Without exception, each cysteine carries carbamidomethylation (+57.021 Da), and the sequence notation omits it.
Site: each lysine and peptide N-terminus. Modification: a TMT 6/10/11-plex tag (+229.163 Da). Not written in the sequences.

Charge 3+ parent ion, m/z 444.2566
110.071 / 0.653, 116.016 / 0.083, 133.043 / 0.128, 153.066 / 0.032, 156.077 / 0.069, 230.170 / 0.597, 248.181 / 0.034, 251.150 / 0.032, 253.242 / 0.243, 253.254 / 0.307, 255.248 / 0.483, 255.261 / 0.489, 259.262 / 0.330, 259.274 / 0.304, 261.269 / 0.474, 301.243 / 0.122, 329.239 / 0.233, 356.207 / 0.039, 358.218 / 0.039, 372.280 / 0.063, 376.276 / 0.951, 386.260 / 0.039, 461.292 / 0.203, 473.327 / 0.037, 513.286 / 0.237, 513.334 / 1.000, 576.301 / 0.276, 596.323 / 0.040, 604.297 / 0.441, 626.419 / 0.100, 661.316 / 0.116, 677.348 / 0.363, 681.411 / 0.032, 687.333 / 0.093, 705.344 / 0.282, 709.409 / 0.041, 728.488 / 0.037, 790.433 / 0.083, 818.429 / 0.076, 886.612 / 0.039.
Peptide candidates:
- VDCTLHK [0.98]
Chemical formula: C52[13C]8H101N13[15N]2O16S
Monoisotopic mass: 1329.7481 Da
Precursor mass error: -0.1 ppm
Explained intensity: 59%
Order not fixed by the main ion series: D2-C3
Ions assigned: y1 at 376.28, y2 at 513.33, y3 at 626.42, b1 at 329.24, b3 at 604.30, b4 at 705.34, b5 at 818.43, b4-H2O at 687.33, a1 at 301.24, a3 at 576.30, a4 at 677.35, a5 at 790.43, int LH at 251.15, H immonium at 110.07, C(cam) immonium at 133.04, tag ion at 230.17

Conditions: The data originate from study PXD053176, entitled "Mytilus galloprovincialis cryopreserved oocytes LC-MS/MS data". This sample is of Mytilus galloprovincialis origin. The proteins underwent trypsin digestion. Note that the instrument was LTQ Orbitrap Elite.